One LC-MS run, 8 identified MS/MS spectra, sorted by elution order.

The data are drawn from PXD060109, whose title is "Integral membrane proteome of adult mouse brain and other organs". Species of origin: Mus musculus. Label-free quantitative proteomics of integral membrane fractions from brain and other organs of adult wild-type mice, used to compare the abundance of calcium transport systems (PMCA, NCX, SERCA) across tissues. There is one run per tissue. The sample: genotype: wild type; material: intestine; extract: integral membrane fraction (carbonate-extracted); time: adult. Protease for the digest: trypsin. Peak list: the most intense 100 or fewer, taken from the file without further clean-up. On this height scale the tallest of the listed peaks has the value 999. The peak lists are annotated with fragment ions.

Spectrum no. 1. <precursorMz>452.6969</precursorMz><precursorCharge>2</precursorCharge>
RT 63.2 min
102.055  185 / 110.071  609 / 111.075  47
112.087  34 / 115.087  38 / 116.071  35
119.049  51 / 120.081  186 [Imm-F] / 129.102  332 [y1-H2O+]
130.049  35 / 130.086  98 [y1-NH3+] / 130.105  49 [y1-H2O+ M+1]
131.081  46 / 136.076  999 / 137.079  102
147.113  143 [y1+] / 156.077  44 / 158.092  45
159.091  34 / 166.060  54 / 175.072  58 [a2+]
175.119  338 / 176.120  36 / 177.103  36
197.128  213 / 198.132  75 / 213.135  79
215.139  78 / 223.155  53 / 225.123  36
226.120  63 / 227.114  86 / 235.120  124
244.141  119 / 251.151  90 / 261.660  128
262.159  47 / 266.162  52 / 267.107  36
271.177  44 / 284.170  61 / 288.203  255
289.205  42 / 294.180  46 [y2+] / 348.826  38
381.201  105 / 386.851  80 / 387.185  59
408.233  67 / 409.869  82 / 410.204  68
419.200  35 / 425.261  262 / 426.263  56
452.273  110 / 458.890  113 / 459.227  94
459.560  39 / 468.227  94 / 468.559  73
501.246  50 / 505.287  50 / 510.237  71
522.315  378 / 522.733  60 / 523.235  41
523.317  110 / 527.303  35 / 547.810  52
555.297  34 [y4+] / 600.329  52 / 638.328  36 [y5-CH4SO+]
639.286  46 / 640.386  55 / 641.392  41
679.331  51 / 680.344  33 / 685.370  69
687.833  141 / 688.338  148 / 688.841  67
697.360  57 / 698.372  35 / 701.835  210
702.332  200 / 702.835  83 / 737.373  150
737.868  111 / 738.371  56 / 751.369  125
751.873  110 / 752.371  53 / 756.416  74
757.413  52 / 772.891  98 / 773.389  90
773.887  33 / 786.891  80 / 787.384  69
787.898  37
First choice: DSM[Oxidation]NFFK (prob. 0.90)
Matched intensity: 10%
Measured neutral mass: 903.379 Da
Order not shown by the fragments: D1-M3, N4-F5
Probable second peptide in the scan: SRHEEHERPPFVAYPHLR, charge 5, m/z 452.23; its peaks: 175.119 y1+ | 244.141 b2+ | 288.203 y2+ | 381.201 b3+ | 425.261 y3+ | 522.315 y4+ | 639.286 b5+ | 756.416 y6+

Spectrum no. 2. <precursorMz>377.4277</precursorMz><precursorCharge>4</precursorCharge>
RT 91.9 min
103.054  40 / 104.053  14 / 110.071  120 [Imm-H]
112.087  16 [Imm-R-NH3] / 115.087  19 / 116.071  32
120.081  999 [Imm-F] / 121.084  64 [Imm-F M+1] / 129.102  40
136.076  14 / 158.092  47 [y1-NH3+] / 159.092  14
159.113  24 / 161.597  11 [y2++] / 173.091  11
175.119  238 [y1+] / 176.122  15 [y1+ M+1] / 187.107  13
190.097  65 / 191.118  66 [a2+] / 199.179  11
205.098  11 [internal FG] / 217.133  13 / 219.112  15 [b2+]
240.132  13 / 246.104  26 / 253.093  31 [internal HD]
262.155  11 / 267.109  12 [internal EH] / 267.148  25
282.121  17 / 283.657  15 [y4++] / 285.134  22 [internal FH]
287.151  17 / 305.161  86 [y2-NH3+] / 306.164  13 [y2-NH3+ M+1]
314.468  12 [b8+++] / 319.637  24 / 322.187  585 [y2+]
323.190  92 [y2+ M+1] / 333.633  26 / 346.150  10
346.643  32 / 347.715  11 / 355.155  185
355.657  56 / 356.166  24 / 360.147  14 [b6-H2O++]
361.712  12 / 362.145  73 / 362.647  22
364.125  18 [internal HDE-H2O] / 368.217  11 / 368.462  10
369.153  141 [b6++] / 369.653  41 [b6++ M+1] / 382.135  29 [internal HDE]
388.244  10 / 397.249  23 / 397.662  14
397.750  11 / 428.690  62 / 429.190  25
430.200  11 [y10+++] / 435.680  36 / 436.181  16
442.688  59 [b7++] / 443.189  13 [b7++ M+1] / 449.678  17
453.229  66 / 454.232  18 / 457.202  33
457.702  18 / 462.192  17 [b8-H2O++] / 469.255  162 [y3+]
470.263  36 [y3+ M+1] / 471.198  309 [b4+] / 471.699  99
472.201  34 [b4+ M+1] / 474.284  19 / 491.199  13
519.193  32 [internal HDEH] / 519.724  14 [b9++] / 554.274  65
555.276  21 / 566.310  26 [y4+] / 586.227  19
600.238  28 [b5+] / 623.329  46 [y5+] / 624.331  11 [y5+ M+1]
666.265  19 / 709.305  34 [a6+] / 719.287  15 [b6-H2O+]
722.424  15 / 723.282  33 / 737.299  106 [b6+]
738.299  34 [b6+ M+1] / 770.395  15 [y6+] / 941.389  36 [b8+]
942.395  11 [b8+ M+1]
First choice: AFHDEHFGPFFR (prob. 0.99)
Matched intensity: 71%
Measured neutral mass: 1505.682 Da
Order not shown by the fragments: A1-F2, H3-D4

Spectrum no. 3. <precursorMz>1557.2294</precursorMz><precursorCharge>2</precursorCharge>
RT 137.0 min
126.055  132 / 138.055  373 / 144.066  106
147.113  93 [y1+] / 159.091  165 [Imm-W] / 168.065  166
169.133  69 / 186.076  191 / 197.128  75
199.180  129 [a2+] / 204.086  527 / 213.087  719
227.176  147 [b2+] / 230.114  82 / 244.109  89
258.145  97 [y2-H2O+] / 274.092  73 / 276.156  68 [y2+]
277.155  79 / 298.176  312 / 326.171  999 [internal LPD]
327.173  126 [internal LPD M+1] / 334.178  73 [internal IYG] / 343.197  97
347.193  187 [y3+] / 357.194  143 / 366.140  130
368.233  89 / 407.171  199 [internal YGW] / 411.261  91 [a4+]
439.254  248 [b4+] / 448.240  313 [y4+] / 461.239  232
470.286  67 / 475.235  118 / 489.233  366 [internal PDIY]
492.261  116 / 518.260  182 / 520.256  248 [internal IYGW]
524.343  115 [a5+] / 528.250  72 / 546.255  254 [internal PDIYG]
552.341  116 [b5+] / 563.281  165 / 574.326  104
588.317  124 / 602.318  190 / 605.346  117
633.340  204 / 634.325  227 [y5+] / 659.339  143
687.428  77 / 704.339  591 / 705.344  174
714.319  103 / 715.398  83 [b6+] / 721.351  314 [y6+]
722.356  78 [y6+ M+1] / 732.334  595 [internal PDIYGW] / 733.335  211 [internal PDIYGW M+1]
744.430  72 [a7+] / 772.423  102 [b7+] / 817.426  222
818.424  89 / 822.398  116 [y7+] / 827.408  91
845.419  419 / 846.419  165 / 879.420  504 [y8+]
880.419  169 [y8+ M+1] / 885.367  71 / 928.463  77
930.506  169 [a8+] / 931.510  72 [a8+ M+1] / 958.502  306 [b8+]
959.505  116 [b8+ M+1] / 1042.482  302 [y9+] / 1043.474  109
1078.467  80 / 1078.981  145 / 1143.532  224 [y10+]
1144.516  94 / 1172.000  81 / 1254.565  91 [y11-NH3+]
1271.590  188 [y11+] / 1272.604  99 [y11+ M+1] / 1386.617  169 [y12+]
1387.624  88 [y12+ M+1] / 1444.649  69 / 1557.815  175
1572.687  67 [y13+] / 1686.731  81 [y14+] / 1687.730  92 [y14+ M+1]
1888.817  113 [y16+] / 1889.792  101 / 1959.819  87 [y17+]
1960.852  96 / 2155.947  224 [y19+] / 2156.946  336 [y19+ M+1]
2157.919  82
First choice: LLPDIYGWPVASDNWDQTYGTSWTAEK (prob. 0.99)
Matched intensity: 53%
Measured neutral mass: 3112.444 Da
Order not shown by the fragments: P3-D4, P9-V10, S12-D13

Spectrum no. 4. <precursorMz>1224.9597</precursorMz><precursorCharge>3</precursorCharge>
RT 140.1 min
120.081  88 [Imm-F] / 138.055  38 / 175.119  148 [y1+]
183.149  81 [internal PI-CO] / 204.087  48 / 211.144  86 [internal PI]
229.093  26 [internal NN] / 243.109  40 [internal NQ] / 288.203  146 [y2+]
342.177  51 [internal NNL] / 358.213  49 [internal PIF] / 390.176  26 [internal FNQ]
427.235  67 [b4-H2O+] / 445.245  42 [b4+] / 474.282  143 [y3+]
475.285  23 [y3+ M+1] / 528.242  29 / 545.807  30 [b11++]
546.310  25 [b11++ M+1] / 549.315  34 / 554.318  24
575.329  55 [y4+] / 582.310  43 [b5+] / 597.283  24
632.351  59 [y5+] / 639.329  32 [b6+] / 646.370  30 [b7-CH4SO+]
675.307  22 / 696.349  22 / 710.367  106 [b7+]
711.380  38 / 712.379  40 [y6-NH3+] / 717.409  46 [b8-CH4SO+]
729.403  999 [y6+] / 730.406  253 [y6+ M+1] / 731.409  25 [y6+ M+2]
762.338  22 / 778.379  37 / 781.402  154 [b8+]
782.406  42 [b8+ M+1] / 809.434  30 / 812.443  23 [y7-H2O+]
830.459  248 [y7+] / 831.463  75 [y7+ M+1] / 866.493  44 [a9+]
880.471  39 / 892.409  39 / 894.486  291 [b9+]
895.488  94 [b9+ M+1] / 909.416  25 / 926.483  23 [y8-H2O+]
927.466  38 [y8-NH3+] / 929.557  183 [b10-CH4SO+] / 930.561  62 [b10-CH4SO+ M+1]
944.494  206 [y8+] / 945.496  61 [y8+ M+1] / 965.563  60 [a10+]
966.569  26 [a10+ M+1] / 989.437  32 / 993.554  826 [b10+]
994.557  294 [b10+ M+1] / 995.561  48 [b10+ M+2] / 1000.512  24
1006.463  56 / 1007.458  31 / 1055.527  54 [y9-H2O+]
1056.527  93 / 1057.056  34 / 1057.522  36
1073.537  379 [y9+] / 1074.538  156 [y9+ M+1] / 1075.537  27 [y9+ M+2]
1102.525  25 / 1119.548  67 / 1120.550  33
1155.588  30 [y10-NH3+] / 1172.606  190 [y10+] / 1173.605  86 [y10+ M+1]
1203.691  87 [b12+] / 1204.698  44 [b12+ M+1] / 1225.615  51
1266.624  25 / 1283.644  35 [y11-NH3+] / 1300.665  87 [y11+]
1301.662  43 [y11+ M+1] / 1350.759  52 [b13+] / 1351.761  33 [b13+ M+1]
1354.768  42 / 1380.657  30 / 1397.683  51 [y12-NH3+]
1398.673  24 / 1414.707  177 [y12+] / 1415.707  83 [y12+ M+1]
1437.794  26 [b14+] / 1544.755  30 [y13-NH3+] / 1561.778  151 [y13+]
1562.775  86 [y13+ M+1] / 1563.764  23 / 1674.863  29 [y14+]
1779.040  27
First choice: LALM[Oxidation]HGAALVPIFSFGENNLFNQVENTPGTWLR (prob. 0.99)
Matched intensity: 87%
Measured neutral mass: 3671.857 Da
Order not shown by the fragments: L1-M4, F15-N19

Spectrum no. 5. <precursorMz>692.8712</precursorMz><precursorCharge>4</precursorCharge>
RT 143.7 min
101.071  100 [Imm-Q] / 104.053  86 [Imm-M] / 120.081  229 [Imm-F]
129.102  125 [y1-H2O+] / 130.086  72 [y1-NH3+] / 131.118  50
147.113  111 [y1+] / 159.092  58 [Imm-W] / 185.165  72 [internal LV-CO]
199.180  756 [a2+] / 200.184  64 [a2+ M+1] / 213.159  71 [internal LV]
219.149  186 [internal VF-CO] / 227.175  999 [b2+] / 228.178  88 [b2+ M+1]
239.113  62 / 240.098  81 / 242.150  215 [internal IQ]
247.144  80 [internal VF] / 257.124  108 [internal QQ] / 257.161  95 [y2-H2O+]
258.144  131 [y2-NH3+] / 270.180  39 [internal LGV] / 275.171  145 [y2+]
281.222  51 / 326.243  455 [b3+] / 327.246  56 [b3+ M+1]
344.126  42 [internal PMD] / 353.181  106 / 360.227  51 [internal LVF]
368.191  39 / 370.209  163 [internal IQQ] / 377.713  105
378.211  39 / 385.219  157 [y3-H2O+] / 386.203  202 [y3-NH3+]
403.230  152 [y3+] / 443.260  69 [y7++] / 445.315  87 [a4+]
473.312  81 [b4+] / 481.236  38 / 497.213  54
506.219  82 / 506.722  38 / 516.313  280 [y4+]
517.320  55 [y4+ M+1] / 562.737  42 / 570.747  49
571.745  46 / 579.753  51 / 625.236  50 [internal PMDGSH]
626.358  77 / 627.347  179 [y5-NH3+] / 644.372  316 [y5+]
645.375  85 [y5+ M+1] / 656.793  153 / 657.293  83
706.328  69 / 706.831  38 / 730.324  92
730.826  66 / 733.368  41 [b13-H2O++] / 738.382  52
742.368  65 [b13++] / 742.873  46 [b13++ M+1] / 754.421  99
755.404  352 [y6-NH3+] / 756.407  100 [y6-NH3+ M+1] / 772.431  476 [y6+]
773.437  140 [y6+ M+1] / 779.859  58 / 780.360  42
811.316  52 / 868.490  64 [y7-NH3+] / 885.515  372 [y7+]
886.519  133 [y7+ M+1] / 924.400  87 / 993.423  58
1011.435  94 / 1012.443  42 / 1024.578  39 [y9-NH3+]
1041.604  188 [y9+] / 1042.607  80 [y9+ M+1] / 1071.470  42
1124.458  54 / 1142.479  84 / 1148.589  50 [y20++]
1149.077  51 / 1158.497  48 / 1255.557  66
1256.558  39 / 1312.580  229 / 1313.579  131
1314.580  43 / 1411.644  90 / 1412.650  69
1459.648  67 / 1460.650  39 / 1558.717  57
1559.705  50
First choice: LLVFPMDGSHWLSMLGVIQQLQQK (prob. 0.99)
Matched intensity: 72%
Measured neutral mass: 2767.456 Da
Order not shown by the fragments: P5-S13, M14-L15, G16-V17

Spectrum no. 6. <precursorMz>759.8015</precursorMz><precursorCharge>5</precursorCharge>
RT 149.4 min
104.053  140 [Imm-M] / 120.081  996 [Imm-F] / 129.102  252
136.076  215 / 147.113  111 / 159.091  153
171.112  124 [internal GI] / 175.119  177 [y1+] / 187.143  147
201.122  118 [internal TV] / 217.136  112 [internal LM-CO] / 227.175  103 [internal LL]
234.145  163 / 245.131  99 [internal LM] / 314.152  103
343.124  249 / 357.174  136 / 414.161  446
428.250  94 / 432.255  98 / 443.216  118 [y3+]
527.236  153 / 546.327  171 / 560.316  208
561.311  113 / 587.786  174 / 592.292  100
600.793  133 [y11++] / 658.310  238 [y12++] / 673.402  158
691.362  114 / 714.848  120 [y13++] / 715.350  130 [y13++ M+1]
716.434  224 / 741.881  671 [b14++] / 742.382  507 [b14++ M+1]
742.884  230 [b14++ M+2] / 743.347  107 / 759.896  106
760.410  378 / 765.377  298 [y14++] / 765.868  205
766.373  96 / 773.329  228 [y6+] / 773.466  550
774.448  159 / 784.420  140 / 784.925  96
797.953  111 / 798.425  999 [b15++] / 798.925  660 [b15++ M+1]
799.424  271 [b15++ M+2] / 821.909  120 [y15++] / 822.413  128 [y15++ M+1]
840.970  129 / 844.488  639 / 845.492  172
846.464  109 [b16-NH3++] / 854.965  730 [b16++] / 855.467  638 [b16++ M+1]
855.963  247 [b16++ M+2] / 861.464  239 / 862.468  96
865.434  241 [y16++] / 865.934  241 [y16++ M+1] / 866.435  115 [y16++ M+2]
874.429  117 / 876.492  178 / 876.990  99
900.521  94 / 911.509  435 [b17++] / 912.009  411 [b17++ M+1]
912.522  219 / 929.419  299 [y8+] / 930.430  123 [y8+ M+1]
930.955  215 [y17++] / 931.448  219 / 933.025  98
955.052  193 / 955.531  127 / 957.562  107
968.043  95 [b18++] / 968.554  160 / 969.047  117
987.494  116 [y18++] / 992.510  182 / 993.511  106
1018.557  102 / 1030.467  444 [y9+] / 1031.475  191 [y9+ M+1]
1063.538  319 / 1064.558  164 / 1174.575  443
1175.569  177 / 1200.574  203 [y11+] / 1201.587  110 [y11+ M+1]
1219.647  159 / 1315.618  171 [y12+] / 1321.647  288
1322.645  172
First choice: KVVGIEEHTVGFGELLLLMSLTLDGLTGVSQDHMR (prob. 0.99)
Matched intensity: 53%
Measured neutral mass: 3793.971 Da
Order not shown by the fragments: K1-E14, G25-L26, G28-V29, S30-D32, H33-M34

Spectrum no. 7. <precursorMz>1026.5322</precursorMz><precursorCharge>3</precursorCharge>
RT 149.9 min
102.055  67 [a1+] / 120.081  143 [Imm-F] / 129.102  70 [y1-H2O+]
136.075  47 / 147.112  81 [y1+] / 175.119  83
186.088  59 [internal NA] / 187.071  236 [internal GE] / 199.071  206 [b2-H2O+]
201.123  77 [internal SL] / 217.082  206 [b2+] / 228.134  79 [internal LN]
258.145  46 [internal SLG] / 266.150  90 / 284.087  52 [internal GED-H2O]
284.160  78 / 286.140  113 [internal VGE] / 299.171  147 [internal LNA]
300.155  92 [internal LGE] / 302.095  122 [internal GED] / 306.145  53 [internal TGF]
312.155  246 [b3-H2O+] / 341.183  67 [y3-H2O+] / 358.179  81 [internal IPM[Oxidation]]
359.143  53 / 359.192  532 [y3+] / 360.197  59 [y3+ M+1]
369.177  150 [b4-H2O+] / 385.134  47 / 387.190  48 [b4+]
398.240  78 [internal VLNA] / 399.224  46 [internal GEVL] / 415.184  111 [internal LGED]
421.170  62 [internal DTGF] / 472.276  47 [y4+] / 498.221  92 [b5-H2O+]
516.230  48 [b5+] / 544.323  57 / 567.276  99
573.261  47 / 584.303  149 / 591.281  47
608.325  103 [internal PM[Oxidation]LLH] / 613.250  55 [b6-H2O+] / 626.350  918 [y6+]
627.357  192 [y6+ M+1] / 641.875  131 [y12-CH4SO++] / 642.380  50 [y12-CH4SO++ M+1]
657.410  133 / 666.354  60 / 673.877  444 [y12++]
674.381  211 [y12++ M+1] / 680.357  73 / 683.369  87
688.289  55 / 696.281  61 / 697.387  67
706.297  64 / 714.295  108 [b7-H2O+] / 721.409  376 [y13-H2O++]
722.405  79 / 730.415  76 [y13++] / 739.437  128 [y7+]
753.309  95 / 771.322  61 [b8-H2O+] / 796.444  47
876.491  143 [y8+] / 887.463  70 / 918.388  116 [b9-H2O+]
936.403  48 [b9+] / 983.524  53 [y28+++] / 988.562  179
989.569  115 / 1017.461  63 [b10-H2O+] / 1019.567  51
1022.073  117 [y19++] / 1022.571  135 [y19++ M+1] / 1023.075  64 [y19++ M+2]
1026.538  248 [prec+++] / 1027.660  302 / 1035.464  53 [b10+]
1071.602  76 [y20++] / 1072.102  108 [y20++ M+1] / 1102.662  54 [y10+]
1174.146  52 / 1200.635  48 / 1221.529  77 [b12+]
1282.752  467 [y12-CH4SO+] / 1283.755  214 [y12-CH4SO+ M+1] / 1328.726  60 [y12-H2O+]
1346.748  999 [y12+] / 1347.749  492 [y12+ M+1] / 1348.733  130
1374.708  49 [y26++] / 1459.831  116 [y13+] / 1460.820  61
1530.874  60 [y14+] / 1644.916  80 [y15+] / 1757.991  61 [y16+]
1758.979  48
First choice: ESLGEDTGFVGEVLNAIPM[Oxidation]LLHIPGLPDK (prob. 0.99)
Matched intensity: 79%
Measured neutral mass: 3076.575 Da
Order not shown by the fragments: D6-F9, G11-E12, P18-M19, P24-G25, P27-D28

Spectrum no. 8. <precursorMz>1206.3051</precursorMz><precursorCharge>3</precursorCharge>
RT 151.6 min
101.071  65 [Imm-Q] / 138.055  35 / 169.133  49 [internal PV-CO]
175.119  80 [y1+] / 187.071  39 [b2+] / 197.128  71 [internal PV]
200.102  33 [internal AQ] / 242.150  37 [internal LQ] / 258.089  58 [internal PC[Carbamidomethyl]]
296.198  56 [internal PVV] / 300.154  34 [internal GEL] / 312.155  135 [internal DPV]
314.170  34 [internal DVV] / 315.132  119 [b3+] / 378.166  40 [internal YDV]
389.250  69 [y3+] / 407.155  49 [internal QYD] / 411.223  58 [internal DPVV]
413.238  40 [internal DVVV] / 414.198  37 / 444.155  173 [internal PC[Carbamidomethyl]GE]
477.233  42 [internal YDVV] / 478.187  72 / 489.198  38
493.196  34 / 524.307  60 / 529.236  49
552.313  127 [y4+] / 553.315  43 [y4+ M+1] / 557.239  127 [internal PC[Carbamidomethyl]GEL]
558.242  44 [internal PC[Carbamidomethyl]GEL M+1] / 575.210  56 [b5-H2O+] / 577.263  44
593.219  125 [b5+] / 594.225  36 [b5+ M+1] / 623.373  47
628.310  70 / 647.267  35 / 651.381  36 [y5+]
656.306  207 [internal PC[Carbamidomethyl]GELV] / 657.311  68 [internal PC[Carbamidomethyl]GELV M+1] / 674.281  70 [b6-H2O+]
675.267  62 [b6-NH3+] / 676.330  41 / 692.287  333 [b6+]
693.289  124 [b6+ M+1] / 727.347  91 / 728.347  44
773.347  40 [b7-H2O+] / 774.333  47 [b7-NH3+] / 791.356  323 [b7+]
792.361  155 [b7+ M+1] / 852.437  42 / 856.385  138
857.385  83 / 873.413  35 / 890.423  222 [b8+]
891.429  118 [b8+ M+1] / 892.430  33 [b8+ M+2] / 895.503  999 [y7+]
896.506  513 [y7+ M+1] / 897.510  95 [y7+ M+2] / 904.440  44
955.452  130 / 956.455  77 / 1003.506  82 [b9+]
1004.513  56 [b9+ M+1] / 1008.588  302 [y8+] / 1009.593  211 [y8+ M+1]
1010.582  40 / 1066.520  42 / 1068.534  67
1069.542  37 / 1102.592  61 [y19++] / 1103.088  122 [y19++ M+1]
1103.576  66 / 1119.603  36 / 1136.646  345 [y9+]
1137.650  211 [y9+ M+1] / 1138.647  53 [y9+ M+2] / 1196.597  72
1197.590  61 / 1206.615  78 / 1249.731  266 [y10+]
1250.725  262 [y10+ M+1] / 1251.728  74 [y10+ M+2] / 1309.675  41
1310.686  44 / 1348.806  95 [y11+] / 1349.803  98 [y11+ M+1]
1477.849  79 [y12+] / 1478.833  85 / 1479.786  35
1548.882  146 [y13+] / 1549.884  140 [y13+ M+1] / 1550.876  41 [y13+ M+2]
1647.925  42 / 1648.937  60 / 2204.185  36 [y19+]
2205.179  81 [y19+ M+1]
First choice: DAQYDVVVIDPVVPC[Carbamidomethyl]GELVAEVLQIPFVYTLR (prob. 0.99)
Matched intensity: 80%
Measured neutral mass: 3615.893 Da
Order not shown by the fragments: D1-A2, Y4-D5, D10-V13, P14-V19, P26-F27, T30-L31